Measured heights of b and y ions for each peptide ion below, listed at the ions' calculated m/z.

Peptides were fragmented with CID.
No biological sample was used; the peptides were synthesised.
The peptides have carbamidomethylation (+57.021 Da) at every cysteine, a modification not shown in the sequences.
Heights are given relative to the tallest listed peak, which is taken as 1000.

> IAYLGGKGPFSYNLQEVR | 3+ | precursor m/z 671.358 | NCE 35
<202.119, 1> y3^2+
<266.148, 1> y4^2+
<274.187, 29> y2
<322.690, 9> y5^2+
<348.192, 121> b3
<352.211, 1> b7^2+
<379.711, 14> y6^2+
<380.721, 1> b8^2+
<403.230, 46> y3
<429.248, 2> b9^2+
<461.243, 110> y7^2+
<461.276, 110> b4
<502.782, 11> b10^2+
<504.759, 17> y8^2+
<518.297, 32> b5
<531.289, 128> y4
<546.298, 14> b11^2+
<575.319, 9> b6
<578.293, 4> y9^2+
<626.820, 27> y10^2+
<627.830, 50> b12^2+
<644.373, 81> y5
<655.330, 44> y11^2+
<684.851, 53> b13^2+
<703.414, 24> b7
<719.378, 14> y12^2+
<741.393, 122> b14^2+
<747.889, 156> y13^2+
<758.416, 102> y6
<760.435, 18> b8
<776.399, 1000> y14^2+
<805.422, 47> b15^2+
<832.941, 328> y15^2+
<857.488, 6> b9
<921.479, 21> y7
<949.992, 124> y17^2+
<1004.556, 24> b10
<1008.511, 20> y8
<1091.588, 17> b11
<1155.579, 2> y9
<1252.632, 1> y10
<1254.652, 5> b12
<1309.654, 3> y11
<1368.695, 3> b13
<1481.779, 2> b14

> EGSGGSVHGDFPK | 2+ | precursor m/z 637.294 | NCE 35
<187.071, 11> b2
<244.166, 384> y2
<274.103, 10> b3
<331.125, 20> b4
<350.674, 32> y6^2+
<356.156, 3> b8^2+
<388.146, 30> b5
<391.234, 914> y3
<400.208, 51> y7^2+
<442.181, 18> b10^2+
<443.725, 73> y8^2+
<472.235, 83> y9^2+
<475.178, 9> b6
<500.746, 323> y10^2+
<506.261, 81> y4
<515.715, 24> b11^2+
<544.262, 546> y11^2+
<563.282, 920> y5
<564.241, 278> b12^2+
<572.773, 621> y12^2+
<574.247, 66> b7
<700.341, 1000> y6
<711.306, 421> b8
<768.327, 64> b9
<799.410, 295> y7
<883.354, 775> b10
<886.442, 212> y8
<943.463, 196> y9
<1000.485, 136> y10
<1030.422, 491> b11
<1087.517, 38> y11
<1127.475, 75> b12
<1144.538, 10> y12

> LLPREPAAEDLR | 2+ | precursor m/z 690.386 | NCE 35
<227.175, 4> b2
<288.203, 600> y2
<324.228, 1> b3
<386.203, 3> y7^2+
<389.235, 1> b7^2+
<403.230, 27> y3
<424.753, 1> b8^2+
<450.725, 1> y8^2+
<480.329, 16> b4
<532.273, 4> y4
<546.788, 5> b10^2+
<577.302, 46> y10^2+
<603.310, 8> y5
<603.330, 8> b11^2+
<609.372, 46> b5
<633.844, 4> y11^2+
<674.347, 4> y6
<706.425, 2> b6
<771.400, 69> y7
<777.462, 7> b7
<848.499, 14> b8
<900.442, 26> y8
<977.541, 62> b9
<1056.543, 1> y9
<1092.568, 1000> b10
<1153.596, 2> y10
<1205.652, 26> b11

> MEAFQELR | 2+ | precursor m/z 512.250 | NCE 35
<175.119, 33> y1
<261.090, 349> b2
<273.156, 2> y4^2+
<288.203, 150> y2
<332.127, 189> b3
<346.690, 14> y5^2+
<382.208, 16> y6^2+
<417.246, 124> y3
<446.730, 21> y7^2+
<479.196, 72> b4
<545.304, 243> y4
<607.254, 34> b5
<692.373, 291> y5
<736.297, 72> b6
<763.410, 1000> y6
<849.381, 40> b7
<892.452, 144> y7

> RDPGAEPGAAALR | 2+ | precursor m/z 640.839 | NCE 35
<272.135, 419> b2
<288.203, 4> y2
<328.198, 3> y7^2+
<359.240, 10> y3
<362.175, 1> b7^2+
<369.188, 8> b3
<390.685, 4> b8^2+
<392.719, 2> y8^2+
<426.204, 29> b9^2+
<426.210, 29> b4
<428.238, 1> y9^2+
<430.277, 10> y4
<461.723, 40> b10^2+
<497.241, 67> b11^2+
<497.247, 67> b5
<501.314, 6> y5
<505.275, 23> y11^2+
<553.783, 7> b12^2+
<558.336, 8> y6
<562.788, 8> y12^2+
<626.289, 298> b6
<655.389, 406> y7
<723.342, 2> b7
<780.363, 10> b8
<784.431, 21> y8
<851.401, 24> b9
<855.468, 18> y9
<912.490, 27> y10
<922.438, 38> b10
<993.475, 69> b11
<1009.543, 1000> y11
<1106.559, 113> b12
<1124.569, 62> y12

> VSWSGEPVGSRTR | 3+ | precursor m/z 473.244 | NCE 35
<175.119, 7> y1
<187.108, 100> b2
<216.638, 1> y3^2+
<260.154, 3> y4^2+
<276.167, 2> y2
<288.664, 5> y5^2+
<338.198, 6> y6^2+
<373.187, 10> b3
<386.725, 94> y7^2+
<432.268, 8> y3
<460.219, 74> b4
<479.757, 136> y9^2+
<517.241, 10> b5
<519.300, 2> y4
<523.273, 366> y10^2+
<576.321, 4> y5
<616.313, 1000> y11^2+
<646.283, 4> b6
<659.829, 279> y12^2+
<675.390, 3> y6
<743.336, 1> b7
<772.442, 1> y7
<842.404, 1> b8
<899.426, 1> b9
<901.485, 1> y8
<986.458, 1> b10

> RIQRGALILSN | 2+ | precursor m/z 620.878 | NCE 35
<220.093, 86> y2
<270.192, 22> b2
<306.190, 8> b5^2+
<333.177, 120> y3
<341.709, 56> b6^2+
<398.251, 250> b3
<422.256, 4> y8^2+
<446.261, 283> y4
<454.793, 493> b8^2+
<486.285, 7> y9^2+
<511.335, 606> b9^2+
<554.851, 1000> b10^2+
<559.345, 44> y5
<611.374, 231> b5
<682.411, 24> b6
<687.404, 17> y7
<795.495, 24> b7
<843.505, 33> y8
<908.579, 49> b8
<971.563, 30> y9
<1021.663, 7> b9
<1084.647, 96> y10
<1108.695, 4> b10

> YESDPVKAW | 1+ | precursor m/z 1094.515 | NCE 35
<380.145, 5> b3
<404.229, 160> y3
<495.172, 84> b4
<503.298, 16> y4
<592.225, 24> b5
<600.350, 619> y5
<691.293, 366> b6
<715.377, 28> y6
<802.409, 139> y7
<819.388, 261> b7
<890.425, 1000> b8
<931.452, 13> y8

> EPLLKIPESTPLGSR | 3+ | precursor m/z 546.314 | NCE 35
<160.090, 1> y3^2+
<175.119, 4> y1
<227.103, 20> b2
<262.151, 5> y2
<265.158, 283> y5^2+
<315.682, 49> y6^2+
<319.172, 60> y3
<340.187, 7> b3
<347.729, 2> b6^2+
<359.198, 19> y7^2+
<396.255, 6> b7^2+
<432.257, 60> y4
<453.271, 10> b4
<472.246, 146> y9^2+
<504.292, 12> b9^2+
<528.788, 1000> y10^2+
<529.309, 664> y5
<554.816, 3> b10^2+
<581.366, 3> b5
<592.835, 101> y11^2+
<603.342, 2> b11^2+
<630.357, 23> y6
<649.377, 37> y12^2+
<688.395, 4> b13^2+
<694.450, 9> b6
<705.919, 33> y13^2+
<717.389, 63> y7
<791.503, 4> b7
<846.432, 12> y8
<943.484, 27> y9
<1007.577, 1> b9
<1056.568, 2> y10
<1108.625, 3> b10

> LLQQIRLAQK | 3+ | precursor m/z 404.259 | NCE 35
<138.089, 1> y2^2+
<147.113, 2> y1
<227.175, 76> b2
<275.171, 1> y2
<308.200, 40> y5^2+
<346.208, 3> y3
<355.234, 11> b3
<364.742, 11> y6^2+
<376.742, 11> b6^2+
<428.772, 44> y7^2+
<433.285, 1> b7^2+
<459.293, 7> y4
<468.803, 2> b8^2+
<492.801, 1000> y8^2+
<532.832, 9> b9^2+
<549.343, 201> y9^2+
<596.377, 2> b5
<615.394, 1> y5
<728.478, 1> y6
<752.478, 1> b6
<856.536, 1> y7
<936.599, 1> b8

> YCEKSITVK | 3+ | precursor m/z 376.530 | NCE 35
<123.594, 1> y2^2+
<147.113, 138> y1
<174.118, 26> y3^2+
<230.660, 31> y4^2+
<246.181, 50> y2
<274.176, 74> y5^2+
<291.123, 49> b4^2+
<324.101, 192> b2
<334.639, 81> b5^2+
<338.224, 84> y6^2+
<347.229, 470> y3
<391.181, 69> b6^2+
<402.745, 141> y7^2+
<441.705, 62> b7^2+
<453.144, 109> b3
<460.313, 126> y4
<482.760, 1000> y8^2+
<491.239, 88> b8^2+
<547.345, 120> y5
<581.239, 138> b4
<668.271, 37> b5
<675.440, 11> y6
<781.355, 13> b6
<804.483, 1> y7
<882.403, 17> b7

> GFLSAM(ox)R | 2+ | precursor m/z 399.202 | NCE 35
<175.119, 22> y1
<205.097, 378> b2
<297.157, 405> y5^2+
<318.181, 487> b3
<322.154, 62> y2
<370.692, 27> y6^2+
<393.191, 191> y3
<405.213, 52> b4
<476.250, 25> b5
<480.223, 1000> y4
<593.308, 872> y5
<623.286, 24> b6